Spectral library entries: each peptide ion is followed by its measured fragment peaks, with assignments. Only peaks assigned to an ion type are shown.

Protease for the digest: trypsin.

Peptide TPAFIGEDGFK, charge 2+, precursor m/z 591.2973
1080.530, 1891 <y10>
983.483, 5029 <y9>
912.449, 4892 <y8>
765.379, 5136 <y7>
652.292, 5810 <y6>
466.233, 2597 <y4>
351.203, 2430 <y3>
316.166, 1544 <internal PAF>
270.145, 3408 <b3>
147.113, 2934 <y1>
129.101, 9999 <y1-H2O>
Probability: 0.99

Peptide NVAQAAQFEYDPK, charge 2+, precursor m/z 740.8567
1267.593, 558 <y11>
1068.502, 793 <y9>
997.466, 663 <y8>
926.423, 264 <y7>
798.367, 352 <y6>
285.152, 429 <b3>
214.118, 1006 <b2>
186.121, 1982 <a2>
136.074, 475 <imm(Y)>
129.101, 9999 <y1-H2O>
120.080, 1040 <imm(F)>
Probability: 0.99